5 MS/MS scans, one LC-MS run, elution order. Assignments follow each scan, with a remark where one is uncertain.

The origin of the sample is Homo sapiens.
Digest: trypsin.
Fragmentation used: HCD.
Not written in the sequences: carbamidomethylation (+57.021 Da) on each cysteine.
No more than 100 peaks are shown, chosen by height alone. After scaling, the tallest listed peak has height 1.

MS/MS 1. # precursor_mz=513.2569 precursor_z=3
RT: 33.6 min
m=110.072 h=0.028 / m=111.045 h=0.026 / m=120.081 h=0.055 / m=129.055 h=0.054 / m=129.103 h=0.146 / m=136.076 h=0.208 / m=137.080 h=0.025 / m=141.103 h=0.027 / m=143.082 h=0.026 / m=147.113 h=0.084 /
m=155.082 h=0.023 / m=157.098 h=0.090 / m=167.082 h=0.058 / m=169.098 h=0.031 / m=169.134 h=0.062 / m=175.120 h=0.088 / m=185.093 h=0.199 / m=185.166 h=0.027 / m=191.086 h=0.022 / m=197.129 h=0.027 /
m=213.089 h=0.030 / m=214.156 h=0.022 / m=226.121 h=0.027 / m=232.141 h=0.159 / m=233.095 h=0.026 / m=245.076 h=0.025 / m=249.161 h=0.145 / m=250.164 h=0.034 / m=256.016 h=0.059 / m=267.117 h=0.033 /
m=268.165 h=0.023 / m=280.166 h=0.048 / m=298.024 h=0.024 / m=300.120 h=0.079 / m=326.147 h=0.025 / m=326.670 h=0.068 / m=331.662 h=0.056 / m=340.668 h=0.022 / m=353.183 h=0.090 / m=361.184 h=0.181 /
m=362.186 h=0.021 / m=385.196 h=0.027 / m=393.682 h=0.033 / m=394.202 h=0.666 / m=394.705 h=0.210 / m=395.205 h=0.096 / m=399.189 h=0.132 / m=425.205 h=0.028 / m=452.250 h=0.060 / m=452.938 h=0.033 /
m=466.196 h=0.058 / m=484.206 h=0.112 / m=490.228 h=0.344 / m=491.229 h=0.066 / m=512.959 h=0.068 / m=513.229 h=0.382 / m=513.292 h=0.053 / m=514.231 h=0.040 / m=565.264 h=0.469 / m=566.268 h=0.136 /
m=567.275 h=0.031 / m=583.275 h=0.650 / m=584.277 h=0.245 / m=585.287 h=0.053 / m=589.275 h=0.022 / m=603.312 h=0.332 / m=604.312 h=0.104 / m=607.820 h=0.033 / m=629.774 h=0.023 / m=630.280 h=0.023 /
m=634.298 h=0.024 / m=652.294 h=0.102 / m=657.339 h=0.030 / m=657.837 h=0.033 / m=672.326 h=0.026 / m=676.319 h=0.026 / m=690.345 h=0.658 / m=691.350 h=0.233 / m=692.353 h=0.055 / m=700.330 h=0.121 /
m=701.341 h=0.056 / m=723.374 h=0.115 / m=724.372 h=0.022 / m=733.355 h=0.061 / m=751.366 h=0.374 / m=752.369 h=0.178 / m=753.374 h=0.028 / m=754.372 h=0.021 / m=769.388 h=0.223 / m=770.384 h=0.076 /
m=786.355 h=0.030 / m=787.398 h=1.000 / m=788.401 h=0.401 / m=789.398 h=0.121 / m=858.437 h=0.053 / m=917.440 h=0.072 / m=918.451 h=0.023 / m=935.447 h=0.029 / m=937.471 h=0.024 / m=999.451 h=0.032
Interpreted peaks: y1 at 175.120 | y2 at 232.141 | y3 at 361.184 | y4 at 490.228 | y5 at 603.312 | y6 at 690.345 | y7 at 787.398 | y7^2+ at 394.202 | y8 at 858.437 | b2 at 197.129 | b4 at 399.189 | b6 at 583.275 | b8 at 751.366 | b10 at 935.447 | y7-18 at 769.388 | y7-18^2+ at 385.196 | y9-18 at 937.471 | b6-18 at 565.264 | b8-18 at 733.355 | b10-18 at 917.440 | a2 at 169.134 | a8 at 723.374 | internal PA-28 at 141.103 | internal SP-28 at 157.098 | internal SP-18 at 167.082 | internal PA at 169.098 | internal SP at 185.093 | internal PD at 213.089 | internal PDS at 300.120 | internal PSPA at 353.183 | internal PDSPS at 484.206 | y3 isotope at 362.186 | y7^2+ isotope at 394.705 | y7^2+ 2nd isotope at 395.205 | y4 isotope at 491.229 | b6-18 isotope at 566.268 | b6-18 2nd isotope at 567.275 | b6 isotope at 584.277 | y5 isotope at 604.312 | y6 isotope at 691.350 | y6 2nd isotope at 692.353 | a8 isotope at 724.372 | b8 isotope at 752.369 | b8 2nd isotope at 753.374 | b8 3rd isotope at 754.372 | y7 isotope at 788.401 | y7 2nd isotope at 789.398 | b10-18 isotope at 918.451
ID: VPDSPSPAPSLEEGR
Probability correct: 95%
Precursor mass error: +4.5 ppm
Residues whose order the peaks leave open: V1-P2, D3-S4, P5-S6

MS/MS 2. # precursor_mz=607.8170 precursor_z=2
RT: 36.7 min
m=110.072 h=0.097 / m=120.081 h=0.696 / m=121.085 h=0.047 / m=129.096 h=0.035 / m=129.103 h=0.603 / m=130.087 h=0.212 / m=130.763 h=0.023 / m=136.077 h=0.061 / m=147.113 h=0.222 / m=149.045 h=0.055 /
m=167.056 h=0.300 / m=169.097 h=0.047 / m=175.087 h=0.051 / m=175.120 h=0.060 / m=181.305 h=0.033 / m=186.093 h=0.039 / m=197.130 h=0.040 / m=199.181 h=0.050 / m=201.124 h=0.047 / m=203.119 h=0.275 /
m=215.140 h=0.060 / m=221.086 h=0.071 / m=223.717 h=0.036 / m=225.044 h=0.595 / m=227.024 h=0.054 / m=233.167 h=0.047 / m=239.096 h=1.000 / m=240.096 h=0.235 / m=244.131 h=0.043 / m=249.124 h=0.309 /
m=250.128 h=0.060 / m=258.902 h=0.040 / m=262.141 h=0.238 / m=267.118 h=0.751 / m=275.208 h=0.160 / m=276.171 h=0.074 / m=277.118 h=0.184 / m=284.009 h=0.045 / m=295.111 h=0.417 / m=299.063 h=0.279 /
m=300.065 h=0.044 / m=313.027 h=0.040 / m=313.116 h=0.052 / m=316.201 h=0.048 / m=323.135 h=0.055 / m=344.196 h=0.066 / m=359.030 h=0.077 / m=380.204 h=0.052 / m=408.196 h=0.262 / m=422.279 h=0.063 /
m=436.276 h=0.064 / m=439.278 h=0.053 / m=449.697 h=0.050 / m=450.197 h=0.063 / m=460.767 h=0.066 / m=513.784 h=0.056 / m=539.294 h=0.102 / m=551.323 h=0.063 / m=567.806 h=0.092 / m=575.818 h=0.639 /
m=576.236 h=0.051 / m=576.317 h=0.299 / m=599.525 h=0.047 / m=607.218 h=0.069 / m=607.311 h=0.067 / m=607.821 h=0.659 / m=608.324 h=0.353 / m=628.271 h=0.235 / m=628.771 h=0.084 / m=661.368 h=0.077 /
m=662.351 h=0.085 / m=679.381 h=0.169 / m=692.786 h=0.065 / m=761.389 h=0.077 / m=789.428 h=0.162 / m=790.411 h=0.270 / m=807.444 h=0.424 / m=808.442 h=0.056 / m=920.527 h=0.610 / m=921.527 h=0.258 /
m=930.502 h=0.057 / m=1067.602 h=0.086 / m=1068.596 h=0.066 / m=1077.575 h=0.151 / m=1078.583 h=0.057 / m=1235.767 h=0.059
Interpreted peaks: y1 at 147.113 | y2 at 275.208 | y3 at 422.279 | y4 at 551.323 | y5 at 679.381 | y6 at 807.444 | y7 at 920.527 | y7^2+ at 460.767 | y8 at 1067.602 | b2 at 295.111 | b3 at 408.196 | y1-18 at 129.103 | y1-17 at 130.087 | y5-18 at 661.368 | y5-17 at 662.351 | y6-18 at 789.428 | y6-17 at 790.411 | b3-64 at 344.196 | a2 at 267.118 | a3 at 380.204 | precursor-64^2+ at 575.818 | precursor^2+ at 607.821 | F immonium at 120.081 | F immonium isotope at 121.085 | precursor-64^2+ isotope at 576.317 | precursor^2+ isotope at 608.324 | y6 isotope at 808.442 | y7 isotope at 921.527 | y8 isotope at 1068.596
ID: M[Oxidation]FIQQEFKK
Probability correct: 99%
Precursor mass error: +2.4 ppm
Residues whose order the peaks leave open: none

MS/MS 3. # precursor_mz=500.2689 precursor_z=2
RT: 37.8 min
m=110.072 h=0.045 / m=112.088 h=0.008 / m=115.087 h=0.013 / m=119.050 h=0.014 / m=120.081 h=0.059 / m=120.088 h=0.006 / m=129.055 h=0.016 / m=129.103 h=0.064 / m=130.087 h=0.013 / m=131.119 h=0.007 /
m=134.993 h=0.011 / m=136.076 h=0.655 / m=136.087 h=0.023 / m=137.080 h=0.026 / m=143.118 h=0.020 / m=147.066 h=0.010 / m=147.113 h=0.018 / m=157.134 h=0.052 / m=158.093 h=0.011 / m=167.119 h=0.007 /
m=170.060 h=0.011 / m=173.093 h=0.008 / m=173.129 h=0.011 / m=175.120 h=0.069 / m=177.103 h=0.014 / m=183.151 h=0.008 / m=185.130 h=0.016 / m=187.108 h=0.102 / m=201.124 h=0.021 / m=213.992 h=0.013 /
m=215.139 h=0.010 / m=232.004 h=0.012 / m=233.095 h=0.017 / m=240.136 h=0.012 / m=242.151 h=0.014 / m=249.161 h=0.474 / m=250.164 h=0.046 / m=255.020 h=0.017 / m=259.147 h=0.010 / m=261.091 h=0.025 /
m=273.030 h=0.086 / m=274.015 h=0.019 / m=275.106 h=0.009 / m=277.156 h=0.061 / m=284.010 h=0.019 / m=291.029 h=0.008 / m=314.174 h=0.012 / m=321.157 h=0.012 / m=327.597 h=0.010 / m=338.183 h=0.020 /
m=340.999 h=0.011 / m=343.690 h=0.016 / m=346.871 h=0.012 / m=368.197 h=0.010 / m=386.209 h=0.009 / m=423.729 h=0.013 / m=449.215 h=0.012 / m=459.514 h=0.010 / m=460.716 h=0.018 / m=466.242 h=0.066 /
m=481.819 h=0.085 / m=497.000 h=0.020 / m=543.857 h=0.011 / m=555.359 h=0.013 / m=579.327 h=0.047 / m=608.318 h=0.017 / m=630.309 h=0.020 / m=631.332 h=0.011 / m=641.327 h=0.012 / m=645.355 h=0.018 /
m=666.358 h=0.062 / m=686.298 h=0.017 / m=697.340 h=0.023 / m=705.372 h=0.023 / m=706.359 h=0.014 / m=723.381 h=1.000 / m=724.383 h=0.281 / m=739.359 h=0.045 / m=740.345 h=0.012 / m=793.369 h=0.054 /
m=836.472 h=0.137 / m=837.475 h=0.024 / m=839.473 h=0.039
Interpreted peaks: y1 at 175.120 | y2 at 338.183 | y3 at 466.242 | y4 at 579.327 | y5 at 666.358 | y6 at 723.381 | y7 at 836.472 | b2 at 277.156 | y1-17 at 158.093 | y2-17 at 321.157 | y3-17 at 449.215 | y6-18 at 705.372 | y6-17 at 706.359 | b2-18 at 259.147 | a2 at 249.161 | internal SL-28 at 173.129 | internal SL at 201.124 | internal LQ at 242.151 | R-17 immonium at 112.088 | Y immonium at 136.076 | Y immonium isotope at 137.080 | a2 isotope at 250.164 | y6 isotope at 724.383 | y7 isotope at 837.475
ID: YLGSLQYR
Probability correct: 99%
Precursor mass error: +4.7 ppm
Residues whose order the peaks leave open: none

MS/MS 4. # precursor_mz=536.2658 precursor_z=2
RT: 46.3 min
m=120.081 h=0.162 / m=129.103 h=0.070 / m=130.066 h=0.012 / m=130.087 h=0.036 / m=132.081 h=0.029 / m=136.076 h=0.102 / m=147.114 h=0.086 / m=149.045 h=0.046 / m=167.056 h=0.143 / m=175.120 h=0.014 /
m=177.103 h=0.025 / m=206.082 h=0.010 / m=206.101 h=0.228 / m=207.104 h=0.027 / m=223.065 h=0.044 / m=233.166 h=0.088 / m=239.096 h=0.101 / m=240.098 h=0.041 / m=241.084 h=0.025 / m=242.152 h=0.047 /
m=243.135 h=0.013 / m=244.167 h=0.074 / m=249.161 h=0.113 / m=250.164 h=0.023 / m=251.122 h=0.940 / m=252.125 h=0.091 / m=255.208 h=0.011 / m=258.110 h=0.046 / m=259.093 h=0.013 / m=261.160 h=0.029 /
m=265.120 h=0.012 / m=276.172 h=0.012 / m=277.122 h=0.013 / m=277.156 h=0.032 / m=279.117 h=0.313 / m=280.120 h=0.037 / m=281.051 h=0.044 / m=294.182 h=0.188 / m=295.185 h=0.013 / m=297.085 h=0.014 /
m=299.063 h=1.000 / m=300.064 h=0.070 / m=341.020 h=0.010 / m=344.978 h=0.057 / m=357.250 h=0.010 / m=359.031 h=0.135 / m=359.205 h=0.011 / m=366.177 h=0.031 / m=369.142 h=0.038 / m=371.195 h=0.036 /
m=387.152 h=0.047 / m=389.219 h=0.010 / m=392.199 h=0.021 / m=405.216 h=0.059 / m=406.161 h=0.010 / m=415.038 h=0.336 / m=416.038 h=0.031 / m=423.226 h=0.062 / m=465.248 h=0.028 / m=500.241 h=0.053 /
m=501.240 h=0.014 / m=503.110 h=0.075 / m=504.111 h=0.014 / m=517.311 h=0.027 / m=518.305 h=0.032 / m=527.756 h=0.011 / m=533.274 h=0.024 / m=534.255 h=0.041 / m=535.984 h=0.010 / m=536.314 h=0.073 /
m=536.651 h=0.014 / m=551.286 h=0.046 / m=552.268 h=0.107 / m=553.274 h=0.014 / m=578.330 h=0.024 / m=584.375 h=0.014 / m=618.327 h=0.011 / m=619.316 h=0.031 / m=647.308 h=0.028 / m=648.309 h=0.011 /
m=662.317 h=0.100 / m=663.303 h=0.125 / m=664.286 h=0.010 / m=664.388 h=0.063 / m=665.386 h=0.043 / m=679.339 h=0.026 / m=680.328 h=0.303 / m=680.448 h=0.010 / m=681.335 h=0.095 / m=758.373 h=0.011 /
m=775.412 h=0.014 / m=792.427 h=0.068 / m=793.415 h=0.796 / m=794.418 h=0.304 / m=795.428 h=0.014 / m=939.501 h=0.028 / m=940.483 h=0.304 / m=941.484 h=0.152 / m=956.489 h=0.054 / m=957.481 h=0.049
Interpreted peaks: y1 at 147.114 | y2 at 294.182 | y3 at 423.226 | y4 at 551.286 | y5 at 680.328 | y6 at 793.415 | y7 at 940.483 | b2 at 279.117 | b3 at 392.199 | y1-18 at 129.103 | y1-17 at 130.087 | y2-18 at 276.172 | y2-17 at 277.156 | y3-18 at 405.216 | y4-18 at 533.274 | y4-17 at 534.255 | y5-18 at 662.317 | y5-17 at 663.303 | a2 at 251.122 | precursor-17^2+ at 527.756 | internal FI-28 at 233.166 | internal IQ[Deamidated] at 243.135 | internal Q[Deamidated]Q at 258.110 | internal FI at 261.160 | internal EF at 277.122 | internal Q[Deamidated]QE-18 at 369.142 | internal IQ[Deamidated]Q at 371.195 | internal Q[Deamidated]QE at 387.152 | internal IQ[Deamidated]QE at 500.241 | F immonium at 120.081 | a2 isotope at 252.125 | b2 isotope at 280.120 | y2 isotope at 295.185 | internal IQ[Deamidated]QE isotope at 501.240 | y5 isotope at 681.335 | y6 isotope at 794.418 | y6 2nd isotope at 795.428 | y7 isotope at 941.484
ID: MFIQ[Deamidated]QEFK
Probability correct: 65%
Other possibilities: MFIQQ[Deamidated]EFK (prob. 30%)
Positional isomers that this scan does not fully resolve.

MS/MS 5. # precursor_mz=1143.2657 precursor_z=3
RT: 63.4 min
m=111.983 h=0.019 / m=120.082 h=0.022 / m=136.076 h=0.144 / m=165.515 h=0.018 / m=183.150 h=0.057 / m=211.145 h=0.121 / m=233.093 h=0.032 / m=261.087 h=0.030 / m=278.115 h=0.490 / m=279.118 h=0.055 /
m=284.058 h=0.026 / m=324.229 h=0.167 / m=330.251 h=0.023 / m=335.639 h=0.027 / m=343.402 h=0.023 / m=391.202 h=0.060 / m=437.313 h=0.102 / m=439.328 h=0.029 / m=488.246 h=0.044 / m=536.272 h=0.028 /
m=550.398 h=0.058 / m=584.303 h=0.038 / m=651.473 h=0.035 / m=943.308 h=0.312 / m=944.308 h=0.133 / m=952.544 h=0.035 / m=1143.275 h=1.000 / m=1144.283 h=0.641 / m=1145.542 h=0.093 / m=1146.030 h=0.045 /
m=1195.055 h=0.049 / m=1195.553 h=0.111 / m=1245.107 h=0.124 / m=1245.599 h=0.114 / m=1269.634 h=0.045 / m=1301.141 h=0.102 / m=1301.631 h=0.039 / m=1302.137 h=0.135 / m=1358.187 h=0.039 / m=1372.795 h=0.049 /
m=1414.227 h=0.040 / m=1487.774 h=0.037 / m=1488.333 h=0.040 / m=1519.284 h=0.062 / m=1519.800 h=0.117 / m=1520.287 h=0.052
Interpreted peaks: y4 at 536.272 | y19^2+ at 1145.542 | y20^2+ at 1195.055 | y22^2+ at 1301.141 | y24^2+ at 1414.227 | y26^2+ at 1519.284 | b2 at 278.115 | b3 at 391.202 | b4 at 488.246 | b2-17 at 261.087 | b5-17 at 584.303 | internal LP-28 at 183.150 | internal LP at 211.145 | internal LPI at 324.229 | internal LPII at 437.313 | internal ILLV at 439.328 | internal PIILL at 550.398 | F immonium at 120.082 | Y immonium at 136.076 | b2 isotope at 279.118 | y20^2+ isotope at 1195.553
ID: YNLPIILLVVNNNGIYQGFDTDTWKEM[Oxidation]LK
Probability correct: 90%
Precursor mass error: +6.4 ppm
Residues whose order the peaks leave open: Y1-N2, L8-V9, N11-K25, E26-K29